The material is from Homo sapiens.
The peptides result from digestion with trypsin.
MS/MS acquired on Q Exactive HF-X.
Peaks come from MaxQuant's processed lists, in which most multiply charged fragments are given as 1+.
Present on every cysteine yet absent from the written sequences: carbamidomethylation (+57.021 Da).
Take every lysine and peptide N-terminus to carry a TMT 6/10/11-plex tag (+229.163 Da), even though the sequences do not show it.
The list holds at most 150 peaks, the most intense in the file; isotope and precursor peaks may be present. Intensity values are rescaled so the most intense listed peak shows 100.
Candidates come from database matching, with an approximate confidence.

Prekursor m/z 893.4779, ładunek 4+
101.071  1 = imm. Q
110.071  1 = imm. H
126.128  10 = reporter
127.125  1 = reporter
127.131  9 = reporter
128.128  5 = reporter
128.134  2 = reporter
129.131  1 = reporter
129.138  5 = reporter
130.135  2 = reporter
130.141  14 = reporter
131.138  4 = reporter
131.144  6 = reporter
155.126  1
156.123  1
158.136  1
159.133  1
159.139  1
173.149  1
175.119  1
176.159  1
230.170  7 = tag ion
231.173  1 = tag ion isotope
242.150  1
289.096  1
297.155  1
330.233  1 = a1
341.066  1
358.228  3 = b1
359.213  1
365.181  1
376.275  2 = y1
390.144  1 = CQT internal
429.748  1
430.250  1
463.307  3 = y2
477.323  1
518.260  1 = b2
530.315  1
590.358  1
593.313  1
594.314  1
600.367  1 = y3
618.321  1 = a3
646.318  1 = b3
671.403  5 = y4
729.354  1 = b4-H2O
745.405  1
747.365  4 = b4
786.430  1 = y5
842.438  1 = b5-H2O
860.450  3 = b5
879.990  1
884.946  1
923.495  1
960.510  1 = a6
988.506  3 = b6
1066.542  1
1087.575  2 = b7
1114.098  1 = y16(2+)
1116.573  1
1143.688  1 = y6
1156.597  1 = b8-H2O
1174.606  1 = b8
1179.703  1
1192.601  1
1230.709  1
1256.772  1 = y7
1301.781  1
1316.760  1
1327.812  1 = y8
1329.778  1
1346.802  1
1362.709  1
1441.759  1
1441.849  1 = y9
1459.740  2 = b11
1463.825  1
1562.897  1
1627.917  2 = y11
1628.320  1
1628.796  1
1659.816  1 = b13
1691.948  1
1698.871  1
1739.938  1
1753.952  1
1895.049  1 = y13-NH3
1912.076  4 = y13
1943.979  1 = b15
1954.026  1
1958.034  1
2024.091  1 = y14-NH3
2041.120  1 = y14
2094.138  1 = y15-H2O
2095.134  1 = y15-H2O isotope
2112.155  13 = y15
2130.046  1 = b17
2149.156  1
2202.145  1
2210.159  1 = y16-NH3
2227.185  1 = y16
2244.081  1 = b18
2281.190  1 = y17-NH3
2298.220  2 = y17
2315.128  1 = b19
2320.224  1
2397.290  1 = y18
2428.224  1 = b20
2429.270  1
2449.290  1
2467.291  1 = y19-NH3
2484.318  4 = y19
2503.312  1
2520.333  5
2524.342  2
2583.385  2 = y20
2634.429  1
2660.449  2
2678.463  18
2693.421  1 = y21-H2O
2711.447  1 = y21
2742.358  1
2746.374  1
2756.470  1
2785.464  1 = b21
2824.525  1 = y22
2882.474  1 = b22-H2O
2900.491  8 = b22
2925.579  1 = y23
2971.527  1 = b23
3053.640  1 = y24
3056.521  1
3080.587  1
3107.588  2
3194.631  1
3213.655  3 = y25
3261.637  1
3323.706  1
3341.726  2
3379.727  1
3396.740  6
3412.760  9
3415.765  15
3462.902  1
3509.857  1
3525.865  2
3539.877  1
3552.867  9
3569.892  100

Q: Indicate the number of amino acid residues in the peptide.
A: It has 26 residues.

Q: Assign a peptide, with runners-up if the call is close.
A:
#1 QCQTLQVSVADAEQRGENALKDAHSK (99%)

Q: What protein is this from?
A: Keratin, type II cytoskeletal 4 (KRT4, P19013), residues 375 to 400.

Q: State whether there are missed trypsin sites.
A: n = 2; after R15 and K21.